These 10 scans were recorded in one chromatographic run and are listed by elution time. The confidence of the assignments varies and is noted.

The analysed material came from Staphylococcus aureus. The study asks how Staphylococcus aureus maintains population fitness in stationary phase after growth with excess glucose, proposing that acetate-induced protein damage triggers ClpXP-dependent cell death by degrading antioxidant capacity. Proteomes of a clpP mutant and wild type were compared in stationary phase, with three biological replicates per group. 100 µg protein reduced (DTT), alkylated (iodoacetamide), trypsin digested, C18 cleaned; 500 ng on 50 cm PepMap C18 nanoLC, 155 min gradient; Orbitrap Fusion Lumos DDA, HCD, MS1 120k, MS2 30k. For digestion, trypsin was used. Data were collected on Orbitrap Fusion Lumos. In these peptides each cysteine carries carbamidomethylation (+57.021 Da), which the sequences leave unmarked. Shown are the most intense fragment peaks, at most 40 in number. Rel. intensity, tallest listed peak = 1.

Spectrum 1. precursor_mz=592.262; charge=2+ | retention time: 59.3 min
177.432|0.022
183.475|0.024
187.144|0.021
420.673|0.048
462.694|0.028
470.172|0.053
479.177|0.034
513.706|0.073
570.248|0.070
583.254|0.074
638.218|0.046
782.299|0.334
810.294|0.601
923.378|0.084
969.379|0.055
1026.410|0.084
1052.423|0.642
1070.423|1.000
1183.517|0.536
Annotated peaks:
* 187.144 = a2
* 583.254 = p-H2O^2
* 782.299 = a7
* 810.294 = b7
* 923.378 = b8
* 969.379 = y8
* 1052.423 = b9
* 1070.423 = y9
* 1183.517 = p
ID: ITEANNEIEL + a calcium ion in place of two protons (+37.947 Da) (site open)
Reliability: 90%

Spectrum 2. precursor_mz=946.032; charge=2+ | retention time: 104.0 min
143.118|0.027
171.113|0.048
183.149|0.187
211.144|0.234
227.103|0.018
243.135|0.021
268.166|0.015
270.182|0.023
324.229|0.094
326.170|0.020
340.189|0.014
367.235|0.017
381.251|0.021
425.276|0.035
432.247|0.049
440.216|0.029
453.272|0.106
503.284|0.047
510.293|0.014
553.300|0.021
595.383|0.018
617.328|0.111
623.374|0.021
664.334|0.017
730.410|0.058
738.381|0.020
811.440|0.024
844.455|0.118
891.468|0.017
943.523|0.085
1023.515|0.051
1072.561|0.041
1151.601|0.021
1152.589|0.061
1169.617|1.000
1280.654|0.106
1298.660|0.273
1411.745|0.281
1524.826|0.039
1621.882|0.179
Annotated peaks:
* 143.118 = a2
* 171.113 = b2
* 183.149 = int PI-CO
* 211.144 = int PI
* 227.103 = int EP
* 243.135 = int IE
* 270.182 = b3
* 324.229 = int PII
* 326.170 = int PEV
* 340.189 = int IEP
* 367.235 = b4
* 432.247 = y3
* 440.216 = int PEVN
* 453.272 = int PIIE
* 503.284 = y4
* 553.300 = int PEVNI
* 617.328 = y5
* 730.410 = y6
* 811.440 = y14^2
* 844.455 = y7
* 943.523 = y8
* 1072.561 = y9
* 1151.601 = y10-H2O
* 1152.589 = y10-NH3
* 1169.617 = y10
* 1280.654 = y11-H2O
* 1298.660 = y11
* 1411.745 = y12
* 1524.826 = y13
* 1621.882 = y14
ID: GLVPIIEPEVNINAK[+42.0106]DK
Reliability: 90%

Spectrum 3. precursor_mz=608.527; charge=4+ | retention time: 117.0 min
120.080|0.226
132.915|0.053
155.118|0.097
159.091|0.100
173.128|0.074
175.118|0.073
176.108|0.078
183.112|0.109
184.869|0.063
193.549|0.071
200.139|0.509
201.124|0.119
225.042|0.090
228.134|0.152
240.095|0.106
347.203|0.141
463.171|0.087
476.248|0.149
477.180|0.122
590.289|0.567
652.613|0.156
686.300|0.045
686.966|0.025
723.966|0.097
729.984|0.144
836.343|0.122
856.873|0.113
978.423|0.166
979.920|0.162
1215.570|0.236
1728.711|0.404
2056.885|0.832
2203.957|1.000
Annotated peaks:
* 120.080 = imm. F
* 159.091 = imm. W
* 173.128 = int LS-CO
* 175.118 = y1
* 183.112 = int LS-H2O
* 200.139 = a2
* 201.124 = int LS
* 228.134 = b2
* 347.203 = y3
* 476.248 = b4
* 590.289 = y5
* 856.873 = y15^2
* 978.423 = y17^2
* 1728.711 = b15
* 2056.885 = y18
* 2203.957 = y19
ID: NLFTGWEDVNLSEQGINEATR + a calcium ion in place of two protons (+37.947 Da) (site open)
Reliability: 40%

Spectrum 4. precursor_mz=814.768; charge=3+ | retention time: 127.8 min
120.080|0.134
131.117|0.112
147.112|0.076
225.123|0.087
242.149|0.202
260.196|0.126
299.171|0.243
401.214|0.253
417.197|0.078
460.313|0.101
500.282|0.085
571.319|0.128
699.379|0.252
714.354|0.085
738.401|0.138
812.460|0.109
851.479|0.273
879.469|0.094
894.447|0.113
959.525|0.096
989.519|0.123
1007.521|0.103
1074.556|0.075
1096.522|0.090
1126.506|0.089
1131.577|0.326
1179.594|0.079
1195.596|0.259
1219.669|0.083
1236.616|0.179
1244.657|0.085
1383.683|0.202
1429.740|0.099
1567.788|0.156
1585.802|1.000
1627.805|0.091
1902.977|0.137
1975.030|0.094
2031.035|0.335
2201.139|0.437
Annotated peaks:
* 120.080 = imm. F
* 147.112 = y1
* 225.123 = b2-NH3
* 242.149 = b2
* 260.196 = y2
* 299.171 = b3
* 460.313 = y4
* 738.401 = y6
* 851.479 = y7
* 1567.788 = y14-H2O
* 1585.802 = y14
* 1902.977 = y17
* 2031.035 = y19
* 2201.139 = y21
ID: LQGLGAGFIPGTLNTEIYDSIIK + a sodium ion in place of a proton (+21.982 Da) (site open)
Reliability: 40%

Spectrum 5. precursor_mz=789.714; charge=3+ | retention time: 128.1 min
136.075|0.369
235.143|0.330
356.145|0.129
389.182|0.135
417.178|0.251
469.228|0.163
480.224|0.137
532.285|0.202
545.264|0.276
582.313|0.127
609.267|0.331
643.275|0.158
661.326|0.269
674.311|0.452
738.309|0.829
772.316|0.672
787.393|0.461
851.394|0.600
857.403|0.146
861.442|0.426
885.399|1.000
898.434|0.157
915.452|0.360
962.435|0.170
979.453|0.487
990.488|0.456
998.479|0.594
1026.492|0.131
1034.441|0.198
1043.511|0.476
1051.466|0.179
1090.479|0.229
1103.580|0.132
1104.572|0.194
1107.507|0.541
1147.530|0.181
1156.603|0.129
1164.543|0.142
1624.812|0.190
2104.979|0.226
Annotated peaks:
* 136.075 = imm. Y
* 235.143 = a2
* 356.145 = int PEE
* 417.178 = int PN[+0.9840]GF
* 469.228 = int PEEL
* 480.224 = y4
* 582.313 = int PEELI
* 609.267 = y5
* 643.275 = int PN[+0.9840]GFPE
* 674.311 = y6-CH4SO
* 738.309 = y6
* 787.393 = y7-CH4SO
* 851.394 = y7
* 915.452 = y8-CH4SO
* 979.453 = y8
* 1034.441 = b9
* 1043.511 = y9-CH4SO
* 1090.479 = y9-NH3
* 1107.507 = y9
* 1147.530 = b10
* 1156.603 = y10-CH4SO
* 1624.812 = y14-CH4SO
* 2104.979 = y18
ID: VYPN[+0.9840]GFPEELIQQIEEM[+15.9949]TGR
Reliability: 75%

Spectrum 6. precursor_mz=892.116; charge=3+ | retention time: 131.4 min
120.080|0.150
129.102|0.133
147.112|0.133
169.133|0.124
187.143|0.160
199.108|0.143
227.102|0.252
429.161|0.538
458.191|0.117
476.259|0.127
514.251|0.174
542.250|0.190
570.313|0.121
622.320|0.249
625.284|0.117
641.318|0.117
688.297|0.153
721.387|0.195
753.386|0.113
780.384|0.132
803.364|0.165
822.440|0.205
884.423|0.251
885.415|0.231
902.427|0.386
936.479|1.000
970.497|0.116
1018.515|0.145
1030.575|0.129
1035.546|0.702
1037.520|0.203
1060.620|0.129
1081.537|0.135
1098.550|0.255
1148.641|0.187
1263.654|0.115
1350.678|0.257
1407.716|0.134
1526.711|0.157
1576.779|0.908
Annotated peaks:
* 120.080 = imm. F
* 129.102 = y1-H2O
* 147.112 = y1
* 187.143 = a2
* 199.108 = int PE-CO
* 227.102 = int PE
* 429.161 = int PESD
* 458.191 = int N[+0.9840]DLN
* 476.259 = y4-NH3
* 542.250 = int PESDI
* 622.320 = y5
* 625.284 = int PVPESD
* 641.318 = int PESDIV
* 721.387 = y6
* 780.384 = y14-NH3^2
* 803.364 = b7
* 822.440 = y7
* 884.423 = b8-H2O
* 885.415 = b8-NH3
* 902.427 = b8
* 936.479 = y8
* 1018.515 = y9-NH3
* 1035.546 = y9
* 1081.537 = b10-NH3
* 1098.550 = b10
* 1148.641 = y10
* 1263.654 = y11
* 1350.678 = y12
* 1526.711 = b14
* 1576.779 = y14
ID: TLMN[+0.9840]DLNVPVPESDIVNTVEQAFK
Reliability: 50%
Runners-up: TLMNDLN[+0.9840]VPVPESDIVNTVEQAFK (confidence 45%)

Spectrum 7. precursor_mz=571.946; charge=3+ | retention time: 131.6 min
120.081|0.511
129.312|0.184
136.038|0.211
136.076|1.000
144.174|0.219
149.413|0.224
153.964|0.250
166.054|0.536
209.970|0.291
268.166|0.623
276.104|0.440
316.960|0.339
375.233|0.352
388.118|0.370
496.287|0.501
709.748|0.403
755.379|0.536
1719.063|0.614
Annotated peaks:
* 120.081 = imm. F
* 136.076 = imm. Y
* 166.054 = y1
* 268.166 = b3
* 276.104 = y2-H2O
* 755.379 = b7
ID: GPLLMQDIYFLEQM[+15.9949]
Reliability: 60%

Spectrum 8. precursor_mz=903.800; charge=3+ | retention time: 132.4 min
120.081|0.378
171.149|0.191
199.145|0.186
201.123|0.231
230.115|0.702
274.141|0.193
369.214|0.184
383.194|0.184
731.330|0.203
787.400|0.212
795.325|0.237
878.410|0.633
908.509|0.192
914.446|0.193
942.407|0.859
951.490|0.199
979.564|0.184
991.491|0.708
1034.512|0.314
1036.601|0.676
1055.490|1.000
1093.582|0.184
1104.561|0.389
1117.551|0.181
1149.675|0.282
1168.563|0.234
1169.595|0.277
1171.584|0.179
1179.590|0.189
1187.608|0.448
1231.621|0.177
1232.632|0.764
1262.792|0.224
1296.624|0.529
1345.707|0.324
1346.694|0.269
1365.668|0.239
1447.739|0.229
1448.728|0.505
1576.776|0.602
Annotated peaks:
* 120.081 = imm. F
* 171.149 = a2
* 199.145 = b2
* 369.214 = b4-H2O
* 383.194 = int PDK[+42.0106]
* 731.330 = y6-CH4SO
* 787.400 = b8-H2O
* 795.325 = y6
* 942.407 = y7
* 991.491 = y8-CH4SO
* 1055.490 = y8
* 1104.561 = y19-H2O^2
* 1168.563 = y9
* 1169.595 = b11-H2O
* 1187.608 = b11
* 1232.632 = y11-CH4SO
* 1296.624 = y11
* 1345.707 = y12-CH4SO
ID: VVTSPSFSPDK[+42.0106]ILGAILFEQTM[+15.9949]DR
Reliability: 40%

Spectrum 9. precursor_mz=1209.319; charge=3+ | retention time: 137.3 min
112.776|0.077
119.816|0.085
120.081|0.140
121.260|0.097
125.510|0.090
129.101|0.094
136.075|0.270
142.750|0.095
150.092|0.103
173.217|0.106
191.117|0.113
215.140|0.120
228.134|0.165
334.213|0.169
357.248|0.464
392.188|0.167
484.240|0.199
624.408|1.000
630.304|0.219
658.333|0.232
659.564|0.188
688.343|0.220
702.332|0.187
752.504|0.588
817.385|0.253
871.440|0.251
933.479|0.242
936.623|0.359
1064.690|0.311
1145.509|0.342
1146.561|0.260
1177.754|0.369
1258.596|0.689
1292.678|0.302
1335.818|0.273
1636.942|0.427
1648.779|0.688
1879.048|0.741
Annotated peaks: -
ID: none found

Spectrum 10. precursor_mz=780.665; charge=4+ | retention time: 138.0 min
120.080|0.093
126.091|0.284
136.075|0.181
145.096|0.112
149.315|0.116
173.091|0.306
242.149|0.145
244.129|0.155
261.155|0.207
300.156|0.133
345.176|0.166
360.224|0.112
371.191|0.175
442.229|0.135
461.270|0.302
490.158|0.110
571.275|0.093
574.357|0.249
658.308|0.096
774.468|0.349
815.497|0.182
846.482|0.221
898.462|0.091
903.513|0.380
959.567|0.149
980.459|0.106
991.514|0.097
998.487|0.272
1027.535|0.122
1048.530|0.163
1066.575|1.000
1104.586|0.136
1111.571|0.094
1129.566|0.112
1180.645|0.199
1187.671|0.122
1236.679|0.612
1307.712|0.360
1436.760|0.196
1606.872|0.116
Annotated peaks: -
ID: no reliable match